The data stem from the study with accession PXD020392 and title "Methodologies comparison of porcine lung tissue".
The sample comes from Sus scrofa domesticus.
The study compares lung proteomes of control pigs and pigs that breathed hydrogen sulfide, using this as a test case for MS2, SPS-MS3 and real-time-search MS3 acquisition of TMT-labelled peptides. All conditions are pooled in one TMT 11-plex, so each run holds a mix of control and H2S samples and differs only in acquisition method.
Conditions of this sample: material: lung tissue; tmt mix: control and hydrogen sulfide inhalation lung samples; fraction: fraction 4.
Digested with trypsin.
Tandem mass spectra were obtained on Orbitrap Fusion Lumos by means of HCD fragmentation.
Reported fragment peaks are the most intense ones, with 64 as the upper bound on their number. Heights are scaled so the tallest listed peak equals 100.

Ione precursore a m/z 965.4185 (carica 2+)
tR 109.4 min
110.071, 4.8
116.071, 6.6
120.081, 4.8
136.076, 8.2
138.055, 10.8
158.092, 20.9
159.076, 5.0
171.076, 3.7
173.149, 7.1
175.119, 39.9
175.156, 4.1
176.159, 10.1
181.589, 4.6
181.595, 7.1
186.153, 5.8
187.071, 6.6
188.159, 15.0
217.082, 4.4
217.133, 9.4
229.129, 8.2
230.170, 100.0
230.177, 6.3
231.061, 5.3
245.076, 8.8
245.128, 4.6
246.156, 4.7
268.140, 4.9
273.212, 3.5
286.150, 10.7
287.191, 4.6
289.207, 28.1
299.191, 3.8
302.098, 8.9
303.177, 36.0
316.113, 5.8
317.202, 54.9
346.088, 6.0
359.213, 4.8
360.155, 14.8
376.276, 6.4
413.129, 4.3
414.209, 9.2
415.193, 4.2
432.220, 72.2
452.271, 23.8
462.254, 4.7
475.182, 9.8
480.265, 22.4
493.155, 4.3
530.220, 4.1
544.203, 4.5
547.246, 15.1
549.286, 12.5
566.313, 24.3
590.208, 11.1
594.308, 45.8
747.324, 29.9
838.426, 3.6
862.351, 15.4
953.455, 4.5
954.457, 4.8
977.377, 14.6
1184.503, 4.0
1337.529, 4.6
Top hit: [TMT6plex]-SYNPFDDDAEDEGAR
P(correct): 99%
Modified residues: a TMT 6/10/11-plex tag on the N-terminus; Theoretical neutral mass: 1928.8227 Da; Precursor mass error: -0.1 ppm; Bond coverage: 12 of 14; Observed mass: 1928.822 Da
Annotated peaks: 175.12 is y1, 246.16 is y2, 303.18 is y3, 432.22 is y4, 547.25 is y5, 747.32 is y7, 862.35 is y8, 977.38 is y9, 317.20 is b1, 480.27 is b2, 594.31 is b3, 838.43 is b5, 953.46 is b6, 158.09 is y1-NH3, 229.13 is y2-NH3, 286.15 is y3-NH3, 414.21 is y4-H2O, 415.19 is y4-NH3, 530.22 is y5-NH3, 462.25 is b2-H2O, 289.21 is a1, 452.27 is a2, 566.31 is a3, 159.08 is internal DA-CO, 187.07 is internal DA, 217.08 is internal ED-CO, 217.13 is internal PF-CO, 231.06 is internal DD, 245.08 is internal ED, 245.13 is internal PF, 302.10 is internal DDA, 316.11 is internal DAE, 346.09 is internal DDD, 360.16 is internal PFD, 475.18 is internal PFDD, 493.16 is internal FDDD, 590.21 is internal PFDDD, 120.08 is immonium F, 136.08 is immonium Y, 230.17 is tag ion, 954.46 is b6 iso1